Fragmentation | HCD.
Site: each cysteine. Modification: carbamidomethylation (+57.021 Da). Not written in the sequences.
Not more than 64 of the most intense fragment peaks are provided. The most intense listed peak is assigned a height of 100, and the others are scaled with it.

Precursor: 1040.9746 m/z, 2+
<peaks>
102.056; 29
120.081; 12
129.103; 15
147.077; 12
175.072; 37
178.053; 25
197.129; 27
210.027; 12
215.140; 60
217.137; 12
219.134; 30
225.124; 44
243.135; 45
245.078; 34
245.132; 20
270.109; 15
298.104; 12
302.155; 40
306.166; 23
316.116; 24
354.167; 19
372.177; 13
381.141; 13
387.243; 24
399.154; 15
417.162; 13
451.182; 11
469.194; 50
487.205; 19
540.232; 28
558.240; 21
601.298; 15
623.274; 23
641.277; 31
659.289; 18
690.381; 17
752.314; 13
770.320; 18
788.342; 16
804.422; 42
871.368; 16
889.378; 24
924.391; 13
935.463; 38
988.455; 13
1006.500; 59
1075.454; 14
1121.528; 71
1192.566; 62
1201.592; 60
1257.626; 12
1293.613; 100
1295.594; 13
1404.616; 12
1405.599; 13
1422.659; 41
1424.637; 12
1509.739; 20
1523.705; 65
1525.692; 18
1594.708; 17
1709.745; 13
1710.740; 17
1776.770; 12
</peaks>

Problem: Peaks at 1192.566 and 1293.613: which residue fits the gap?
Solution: The gap equals 101.047 and corresponds to threonine (T), which has a residue mass of 101.048.

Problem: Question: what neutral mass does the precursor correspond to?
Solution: It is 2079.935 Da, since (m/z − 1.00728) × 2 gives that value.

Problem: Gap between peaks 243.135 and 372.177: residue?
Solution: Observed 129.042, residue mass 129.043, matched to glutamate (E).

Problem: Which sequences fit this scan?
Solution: ELEDATETADAMNREVSSL
Probability correct: 0.99
Next best: nothing close

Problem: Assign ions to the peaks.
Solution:
a1 102.056
int. SS-CO 147.077
int. SS 175.072
a2 215.140
y2 219.134
b2-H2O 225.124
b2 243.135
int. ED 245.078
int. EDA-H2O 298.104
y3 306.166
int. EDA 316.116
b3-H2O 354.167
b3 372.177
int. EDAT 417.162
b4-H2O 469.194
b4 487.205
b5-H2O 540.232
b5 558.240
b6-H2O 641.277
b6 659.289
y6 690.381
b7-H2O 770.320
y7 804.422
b8-H2O 871.368
b8 889.378
y8 935.463
y9 1006.500
b10 1075.454
y10 1121.528
y11 1192.566
y12 1293.613
y13 1422.659
y14 1523.705